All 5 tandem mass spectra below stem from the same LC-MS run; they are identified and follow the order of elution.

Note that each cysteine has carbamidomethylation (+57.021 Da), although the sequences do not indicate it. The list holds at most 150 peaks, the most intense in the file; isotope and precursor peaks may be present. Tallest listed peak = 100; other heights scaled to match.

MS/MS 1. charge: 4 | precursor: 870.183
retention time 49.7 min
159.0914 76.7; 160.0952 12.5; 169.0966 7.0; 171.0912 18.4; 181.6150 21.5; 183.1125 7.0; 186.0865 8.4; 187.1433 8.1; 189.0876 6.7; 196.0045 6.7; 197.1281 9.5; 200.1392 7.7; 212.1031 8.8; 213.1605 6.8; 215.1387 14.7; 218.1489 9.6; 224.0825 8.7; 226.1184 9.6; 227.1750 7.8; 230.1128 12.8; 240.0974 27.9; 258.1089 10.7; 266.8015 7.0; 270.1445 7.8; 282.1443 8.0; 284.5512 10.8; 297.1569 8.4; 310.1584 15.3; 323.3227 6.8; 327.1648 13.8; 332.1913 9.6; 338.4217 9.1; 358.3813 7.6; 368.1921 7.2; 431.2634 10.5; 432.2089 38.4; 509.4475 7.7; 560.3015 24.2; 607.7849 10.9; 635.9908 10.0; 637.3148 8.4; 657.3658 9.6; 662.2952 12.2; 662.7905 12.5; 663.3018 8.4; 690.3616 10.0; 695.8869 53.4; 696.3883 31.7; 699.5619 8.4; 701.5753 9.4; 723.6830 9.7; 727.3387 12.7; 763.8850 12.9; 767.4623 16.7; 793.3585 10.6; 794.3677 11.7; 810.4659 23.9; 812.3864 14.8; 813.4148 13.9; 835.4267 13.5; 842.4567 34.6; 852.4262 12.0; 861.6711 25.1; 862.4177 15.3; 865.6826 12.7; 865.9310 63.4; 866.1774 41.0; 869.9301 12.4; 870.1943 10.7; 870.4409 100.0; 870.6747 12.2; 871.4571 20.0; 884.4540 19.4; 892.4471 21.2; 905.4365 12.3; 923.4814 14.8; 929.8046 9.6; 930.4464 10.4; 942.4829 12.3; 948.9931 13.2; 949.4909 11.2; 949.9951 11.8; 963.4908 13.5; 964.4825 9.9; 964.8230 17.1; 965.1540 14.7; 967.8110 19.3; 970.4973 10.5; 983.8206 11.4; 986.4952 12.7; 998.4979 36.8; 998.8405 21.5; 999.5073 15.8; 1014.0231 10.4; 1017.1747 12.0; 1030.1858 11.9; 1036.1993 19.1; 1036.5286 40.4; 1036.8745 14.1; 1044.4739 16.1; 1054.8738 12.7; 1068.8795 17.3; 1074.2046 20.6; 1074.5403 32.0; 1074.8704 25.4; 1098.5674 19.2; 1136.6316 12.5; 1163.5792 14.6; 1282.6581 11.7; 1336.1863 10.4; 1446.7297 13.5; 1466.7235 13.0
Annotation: precursor-NH3^4+ = 865.9310; y12^2+ = 695.8869; precursor-NH3^4+ M+1 = 866.1774; y28^3+ M+1 = 1074.5403; y12^2+ M+1 = 696.3883; b2-H2O = 240.0974; y28^3+ M+2 = 1074.8704; y5 = 560.3015; y15^2+ = 892.4471; y28^3+ = 1074.2046; b18^2+ = 1044.4739; y20^2+ = 1163.5792; y16^2+ = 948.9931; a2 = 230.1128; b13^2+ = 727.3387; precursor-H2O^4+ = 865.6826; b16^2+ = 905.4365; b12-NH3^2+ = 662.2952; y16^2+ M+2 = 949.9951; y16^2+ M+1 = 949.4909; b2 = 258.1089; y4 = 431.2634; y2 = 218.1489; y3 = 332.1913; y2-H2O = 200.1392
Best hit: EQDGFGKRAYMGLQIDYDLRGDYILEVNAK
Est. probability: 0.90
Mods: none | Calculated monoisotopic mass: 3476.7035 Da | Explained intensity: 28% | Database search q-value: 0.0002 | Neutral mass: 3476.703 Da | Order not fixed by the main ion series: E1-Q2, D3-Y10, M11-L13, Y17-D18, L19-L25, A29-K30

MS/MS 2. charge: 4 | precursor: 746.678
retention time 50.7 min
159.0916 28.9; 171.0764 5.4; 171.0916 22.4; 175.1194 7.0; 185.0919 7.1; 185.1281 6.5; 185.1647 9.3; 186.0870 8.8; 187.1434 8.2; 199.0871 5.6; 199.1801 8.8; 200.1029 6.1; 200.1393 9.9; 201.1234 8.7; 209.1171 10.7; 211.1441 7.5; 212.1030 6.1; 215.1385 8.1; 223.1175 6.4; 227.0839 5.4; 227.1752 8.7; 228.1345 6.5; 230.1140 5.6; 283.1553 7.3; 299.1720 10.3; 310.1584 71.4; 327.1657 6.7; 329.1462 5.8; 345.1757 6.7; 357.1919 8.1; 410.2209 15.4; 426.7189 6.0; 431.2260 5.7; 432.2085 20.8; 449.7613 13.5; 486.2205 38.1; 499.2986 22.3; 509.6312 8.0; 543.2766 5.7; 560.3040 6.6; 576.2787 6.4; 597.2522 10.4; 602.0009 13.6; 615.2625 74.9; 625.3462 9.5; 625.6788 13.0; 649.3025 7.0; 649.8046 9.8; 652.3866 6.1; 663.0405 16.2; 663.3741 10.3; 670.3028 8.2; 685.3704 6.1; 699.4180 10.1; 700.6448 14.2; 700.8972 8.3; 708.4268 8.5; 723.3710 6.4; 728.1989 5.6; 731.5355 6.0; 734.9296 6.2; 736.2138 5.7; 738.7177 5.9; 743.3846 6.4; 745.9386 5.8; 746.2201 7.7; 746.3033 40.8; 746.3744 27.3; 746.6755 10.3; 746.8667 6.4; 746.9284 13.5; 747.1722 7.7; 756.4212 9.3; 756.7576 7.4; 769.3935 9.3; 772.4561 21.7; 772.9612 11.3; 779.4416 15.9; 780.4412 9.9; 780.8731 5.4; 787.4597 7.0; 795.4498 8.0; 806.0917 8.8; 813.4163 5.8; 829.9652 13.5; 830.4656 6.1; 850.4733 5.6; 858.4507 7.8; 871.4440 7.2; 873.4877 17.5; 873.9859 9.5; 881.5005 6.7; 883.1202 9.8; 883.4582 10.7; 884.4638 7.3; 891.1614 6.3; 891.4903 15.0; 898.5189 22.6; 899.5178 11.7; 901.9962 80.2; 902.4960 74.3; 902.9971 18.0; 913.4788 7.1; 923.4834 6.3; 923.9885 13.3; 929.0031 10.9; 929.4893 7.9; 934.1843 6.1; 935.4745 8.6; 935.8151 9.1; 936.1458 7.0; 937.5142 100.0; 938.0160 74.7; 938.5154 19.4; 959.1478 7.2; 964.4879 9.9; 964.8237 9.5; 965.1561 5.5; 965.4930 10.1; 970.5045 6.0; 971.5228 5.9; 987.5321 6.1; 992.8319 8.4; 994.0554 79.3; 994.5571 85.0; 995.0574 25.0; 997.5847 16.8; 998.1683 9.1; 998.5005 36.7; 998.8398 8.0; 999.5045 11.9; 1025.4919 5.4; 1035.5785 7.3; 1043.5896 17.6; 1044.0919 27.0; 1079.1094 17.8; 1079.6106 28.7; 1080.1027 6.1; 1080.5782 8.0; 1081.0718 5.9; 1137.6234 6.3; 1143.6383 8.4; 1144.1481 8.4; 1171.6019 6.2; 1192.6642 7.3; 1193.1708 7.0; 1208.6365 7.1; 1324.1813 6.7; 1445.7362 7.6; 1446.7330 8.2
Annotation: y17^2+ = 937.5142; y18^2+ M+1 = 994.5571; y16^2+ = 901.9962; y18^2+ = 994.0554; y17^2+ M+1 = 938.0160; y16^2+ M+1 = 902.4960; immonium W = 159.0916; y20^2+ M+1 = 1079.6106; y19^2+ M+1 = 1044.0919; y18^2+ M+2 = 995.0574; b8 = 898.5189; b4 = 499.2986; y13^2+ = 772.4561; y17^2+ M+2 = 938.5154; y16^2+ M+2 = 902.9971; y20^2+ = 1079.1094; y19^2+ = 1043.5896; y15^2+ = 873.4877; b9 = 997.5847; y18^3+ = 663.0405; y24^3+ M+1 = 891.4903; y25^4+ = 700.6448; y14^2+ = 829.9652; b8^2+ = 449.7613; precursor^4+ M+1 = 746.9284; y17^3+ M+1 = 625.6788; b8 M+1 = 899.5178; y13^2+ M+1 = 772.9612; y17-NH3^2+ = 929.0031; int(VQA) = 299.1720; y18^3+ M+1 = 663.3741; precursor^4+ = 746.6755; b6 = 699.4180; y17^3+ = 625.3462; y15^2+ M+1 = 873.9859; y12^2+ = 708.4268; y25^4+ M+1 = 700.8972; y22^3+ = 795.4498; y22^2+ = 1192.6642; y1 = 175.1194; y22^2+ M+1 = 1193.1708; b2 = 185.1281; y24^3+ = 891.1614; y8-NH3 = 987.5321; y14^2+ M+1 = 830.4656; y20^2+ M+2 = 1080.1027
Best hit: LAKWTVQAVLAGSDQLKLGYVSRINPR
Est. probability: 0.99
Mods: none | Calculated monoisotopic mass: 2982.6767 Da | Explained intensity: 49% | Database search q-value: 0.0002 | Neutral mass: 2982.683 Da | Order not fixed by the main ion series: L1-A2, L16-P26

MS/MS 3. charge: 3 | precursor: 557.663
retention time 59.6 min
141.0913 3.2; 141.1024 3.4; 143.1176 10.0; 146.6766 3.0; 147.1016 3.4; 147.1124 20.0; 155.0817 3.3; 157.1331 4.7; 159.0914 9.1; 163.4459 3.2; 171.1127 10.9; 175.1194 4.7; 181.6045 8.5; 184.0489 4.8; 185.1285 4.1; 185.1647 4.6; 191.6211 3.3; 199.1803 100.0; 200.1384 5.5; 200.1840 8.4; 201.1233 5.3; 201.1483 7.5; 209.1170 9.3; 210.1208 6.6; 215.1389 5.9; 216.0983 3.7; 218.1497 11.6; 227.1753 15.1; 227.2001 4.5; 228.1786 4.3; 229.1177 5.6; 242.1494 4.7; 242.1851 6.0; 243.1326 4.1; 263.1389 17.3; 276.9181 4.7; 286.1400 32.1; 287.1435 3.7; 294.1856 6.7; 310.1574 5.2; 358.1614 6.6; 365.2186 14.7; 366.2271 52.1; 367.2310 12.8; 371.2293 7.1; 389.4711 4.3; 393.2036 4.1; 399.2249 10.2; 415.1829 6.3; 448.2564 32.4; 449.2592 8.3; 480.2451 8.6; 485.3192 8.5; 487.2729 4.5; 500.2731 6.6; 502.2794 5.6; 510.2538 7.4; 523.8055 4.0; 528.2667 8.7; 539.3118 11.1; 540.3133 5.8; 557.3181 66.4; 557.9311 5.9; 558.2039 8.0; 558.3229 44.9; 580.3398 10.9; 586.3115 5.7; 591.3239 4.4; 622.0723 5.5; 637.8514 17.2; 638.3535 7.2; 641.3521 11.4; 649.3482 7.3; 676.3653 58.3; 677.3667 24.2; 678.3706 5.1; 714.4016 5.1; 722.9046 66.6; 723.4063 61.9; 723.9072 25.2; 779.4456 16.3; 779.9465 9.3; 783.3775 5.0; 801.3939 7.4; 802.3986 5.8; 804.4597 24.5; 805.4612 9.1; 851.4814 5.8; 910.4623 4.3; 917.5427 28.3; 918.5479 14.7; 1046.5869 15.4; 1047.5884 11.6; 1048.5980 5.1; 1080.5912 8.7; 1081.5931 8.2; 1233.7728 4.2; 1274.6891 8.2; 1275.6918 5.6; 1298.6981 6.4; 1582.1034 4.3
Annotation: a2 = 199.1803; y13^2+ = 722.9046; y13^2+ M+1 = 723.4063; y6 = 676.3653; int(GLD) = 286.1400; y8 = 917.5427; y13^2+ M+2 = 723.9072; y7 = 804.4597; y6 M+1 = 677.3667; y1 = 147.1124; y11^2+ = 637.8514; y14^2+ = 779.4456; y9 = 1046.5869; b2 = 227.1753; y3 = 365.2186; y8 M+1 = 918.5479; y9 M+1 = 1047.5884; y2 = 218.1497; y10^2+ = 580.3398; int(IG) = 171.1127; int(IGLD) = 399.2249; int(IG-CO) = 143.1176; y14^2+ M+1 = 779.9465; y7 M+1 = 805.4612; y4 = 480.2451; a2 M+1 = 200.1840; y11 = 1274.6891; y11^2+ M+1 = 638.3535; int(ELK) = 371.2293; int(DLE) = 358.1614; int(LK) = 242.1851; int(LE-CO) = 215.1389; y11 M+1 = 1275.6918; int(LD) = 229.1177; y2-H2O = 200.1384; y2-NH3 = 201.1233; y9 M+2 = 1048.5980; y6 M+2 = 678.3706; b2 M+1 = 228.1786; int(LE) = 243.1326; int(GLD) M+1 = 287.1435
Best hit: LIGLDLELKPVDFAK
Est. probability: 0.99
Mods: none | Calculated monoisotopic mass: 1669.9655 Da | Explained intensity: 57% | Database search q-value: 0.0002 | Neutral mass: 1669.967 Da | Order not fixed by the main ion series: G3-L4, P10-V11

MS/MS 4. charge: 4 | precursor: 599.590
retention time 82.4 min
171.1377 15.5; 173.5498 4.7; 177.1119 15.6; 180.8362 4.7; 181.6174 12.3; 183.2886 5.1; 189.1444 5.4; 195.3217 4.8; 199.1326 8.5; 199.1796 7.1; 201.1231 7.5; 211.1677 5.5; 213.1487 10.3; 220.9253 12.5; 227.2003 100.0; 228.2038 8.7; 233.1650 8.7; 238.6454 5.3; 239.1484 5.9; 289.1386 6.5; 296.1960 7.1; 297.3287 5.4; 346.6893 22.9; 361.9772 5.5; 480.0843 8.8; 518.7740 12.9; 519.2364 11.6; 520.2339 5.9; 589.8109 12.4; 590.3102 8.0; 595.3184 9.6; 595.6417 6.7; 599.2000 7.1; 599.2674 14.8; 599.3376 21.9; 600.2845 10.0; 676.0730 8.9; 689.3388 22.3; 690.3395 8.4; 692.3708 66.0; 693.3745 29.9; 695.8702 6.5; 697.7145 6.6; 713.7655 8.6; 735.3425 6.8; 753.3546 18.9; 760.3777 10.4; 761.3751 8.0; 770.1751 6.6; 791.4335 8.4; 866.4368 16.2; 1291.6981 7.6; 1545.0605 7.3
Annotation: y6 = 692.3708; y6 M+1 = 693.3745; y6^2+ = 346.6893; b8 = 753.3546; b9 = 866.4368; b11^2+ = 518.7740; b13^2+ = 589.8109; y5 = 595.3184; y7 = 791.4335; b13^2+ M+1 = 590.3102; b14 = 1291.6981; b8-H2O = 735.3425
Best hit: EIHSTGAGLVAAALISIVPGYISR
Est. probability: 0.90
Mods: none | Calculated monoisotopic mass: 2394.3271 Da | Explained intensity: 33% | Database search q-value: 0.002 | Neutral mass: 2394.331 Da | Order not fixed by the main ion series: E1-G8, V10-A11, I15-I17, G20-R24

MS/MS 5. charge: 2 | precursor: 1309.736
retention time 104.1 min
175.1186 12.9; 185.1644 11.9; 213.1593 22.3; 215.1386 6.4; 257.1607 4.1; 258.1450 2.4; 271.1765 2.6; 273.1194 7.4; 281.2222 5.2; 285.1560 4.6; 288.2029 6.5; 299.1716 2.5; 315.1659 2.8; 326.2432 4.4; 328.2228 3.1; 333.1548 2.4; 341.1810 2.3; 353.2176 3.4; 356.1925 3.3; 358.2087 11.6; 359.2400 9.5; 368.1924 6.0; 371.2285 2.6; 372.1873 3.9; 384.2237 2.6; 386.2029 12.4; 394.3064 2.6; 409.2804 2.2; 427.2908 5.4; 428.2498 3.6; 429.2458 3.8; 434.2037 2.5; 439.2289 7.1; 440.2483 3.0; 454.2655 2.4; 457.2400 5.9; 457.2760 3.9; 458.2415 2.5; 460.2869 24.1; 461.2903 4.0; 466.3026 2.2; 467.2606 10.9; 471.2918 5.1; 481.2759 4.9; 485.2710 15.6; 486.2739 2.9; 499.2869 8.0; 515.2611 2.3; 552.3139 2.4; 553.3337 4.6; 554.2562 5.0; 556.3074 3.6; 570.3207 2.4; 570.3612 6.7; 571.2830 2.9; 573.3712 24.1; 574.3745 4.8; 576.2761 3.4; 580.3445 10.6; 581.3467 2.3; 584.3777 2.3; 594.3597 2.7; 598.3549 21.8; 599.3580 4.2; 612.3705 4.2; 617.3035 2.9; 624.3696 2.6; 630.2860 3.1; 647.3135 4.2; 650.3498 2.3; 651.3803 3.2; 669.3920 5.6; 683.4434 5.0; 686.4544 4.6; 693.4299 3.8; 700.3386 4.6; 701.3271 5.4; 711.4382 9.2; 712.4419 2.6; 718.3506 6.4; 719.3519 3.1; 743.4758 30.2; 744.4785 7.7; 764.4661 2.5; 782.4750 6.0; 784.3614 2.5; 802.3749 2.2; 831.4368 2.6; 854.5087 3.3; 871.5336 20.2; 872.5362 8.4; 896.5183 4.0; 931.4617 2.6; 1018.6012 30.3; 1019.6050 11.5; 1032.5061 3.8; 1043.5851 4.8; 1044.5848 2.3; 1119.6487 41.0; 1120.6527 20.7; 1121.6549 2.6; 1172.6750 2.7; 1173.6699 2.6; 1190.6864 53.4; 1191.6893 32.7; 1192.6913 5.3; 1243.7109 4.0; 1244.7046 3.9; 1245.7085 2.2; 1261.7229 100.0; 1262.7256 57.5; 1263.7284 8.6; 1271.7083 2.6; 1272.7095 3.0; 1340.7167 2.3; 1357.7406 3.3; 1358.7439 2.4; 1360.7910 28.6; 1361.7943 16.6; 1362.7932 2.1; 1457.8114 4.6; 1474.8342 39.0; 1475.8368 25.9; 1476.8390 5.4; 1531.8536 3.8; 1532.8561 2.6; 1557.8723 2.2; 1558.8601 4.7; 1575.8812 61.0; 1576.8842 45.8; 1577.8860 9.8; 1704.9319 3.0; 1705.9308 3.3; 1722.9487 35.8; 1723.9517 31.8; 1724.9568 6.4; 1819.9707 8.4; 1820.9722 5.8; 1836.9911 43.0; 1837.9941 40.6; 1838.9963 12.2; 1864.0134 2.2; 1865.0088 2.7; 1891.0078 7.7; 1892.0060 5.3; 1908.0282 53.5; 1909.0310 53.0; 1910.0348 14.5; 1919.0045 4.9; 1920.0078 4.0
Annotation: y12 = 1261.7229; y15 = 1575.8812; y12 M+1 = 1262.7256; y18 = 1908.0282; y11 = 1190.6864; y18 M+1 = 1909.0310; y15 M+1 = 1576.8842; y17 = 1836.9911; y10 = 1119.6487; y17 M+1 = 1837.9941; y14 = 1474.8342; y16 = 1722.9487; y11 M+1 = 1191.6893; y16 M+1 = 1723.9517; y9 = 1018.6012; y7 = 743.4758; y13 = 1360.7910; y14 M+1 = 1475.8368; y5 = 573.3712; y4 = 460.2869; b2 = 213.1593; b7 = 598.3549; y10 M+1 = 1120.6527; y8 = 871.5336; y13 M+1 = 1361.7943; y18 M+2 = 1910.0348; y1 = 175.1186; int(TNVA) = 386.2029; y17 M+2 = 1838.9963; a2 = 185.1644; y9 M+1 = 1019.6050; b7-H2O = 580.3445; y15 M+2 = 1577.8860; y3 = 359.2400; b8 = 711.4382; y12 M+2 = 1263.7284; y17-NH3 = 1819.9707; y8 M+1 = 872.5362; y7 M+1 = 744.4785; y18-NH3 = 1891.0078; int(TGGG) = 273.1194; a7 = 570.3612; y2 = 288.2029; y16 M+2 = 1724.9568; int(IT) = 215.1386; b9 = 782.4750; y17-NH3 M+1 = 1820.9722; y14 M+2 = 1476.8390; b4 = 427.2908; y11 M+2 = 1192.6913; y18-NH3 M+1 = 1892.0060; a8 = 683.4434; b11 = 1043.5851; y5 M+1 = 574.3745; y15-NH3 = 1558.8601; y14-NH3 = 1457.8114; int(NVA) = 285.1560; y6 = 686.4544; b3 = 326.2432; b7 M+1 = 599.3580; y12-H2O = 1243.7109; y4 M+1 = 461.2903; b10 = 896.5183; y12-H2O M+1 = 1244.7046; b8-H2O = 693.4299; y8-NH3 = 854.5087; b14 = 1357.7406; int(GIAN) = 356.1925; y16-H2O M+1 = 1705.9308; int(LIT) = 328.2228; y16-H2O = 1704.9319; int(TNV) = 315.1659; y11-H2O = 1172.6750; y10 M+2 = 1121.6549; b8 M+1 = 712.4419; y2-NH3 = 271.1765; y11-H2O M+1 = 1173.6699; int(ANFT) = 434.2037; b9-H2O = 764.4661; int(IAN) = 299.1716; int(ANF) = 333.1548; b14 M+1 = 1358.7439; b7-H2O M+1 = 581.3467; b14-NH3 = 1340.7167; b11 M+1 = 1044.5848; y15-H2O = 1557.8723; b5-H2O = 466.3026; y12-H2O M+2 = 1245.7085; b4-H2O = 409.2804; y13 M+2 = 1362.7932
Best hit: VLITGGGIANFTNVAATFQGIITALR
Est. probability: 0.99
Mods: none | Calculated monoisotopic mass: 2617.4592 Da | Explained intensity: 84% | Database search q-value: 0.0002 | Neutral mass: 2617.457 Da | Order not fixed by the main ion series: V1-L2

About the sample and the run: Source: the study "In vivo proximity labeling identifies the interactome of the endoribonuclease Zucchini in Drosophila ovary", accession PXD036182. Biological source: Drosophila melanogaster. TurboID proximity labeling in Drosophila ovaries was used to map the proximal proteome of the piRNA biogenesis endoribonuclease Zucchini (Zuc). Biotinylated peptides from ovaries expressing Zuc-TurboID were compared with a control TurboID construct, here a nuclear export signal (NES) TurboID. Recorded for this sample: material: ovary; extract: streptavidin-enriched biotinylated peptides. Digestion protease: trypsin. Recorded with HCD fragmentation (instrument: Orbitrap Eclipse).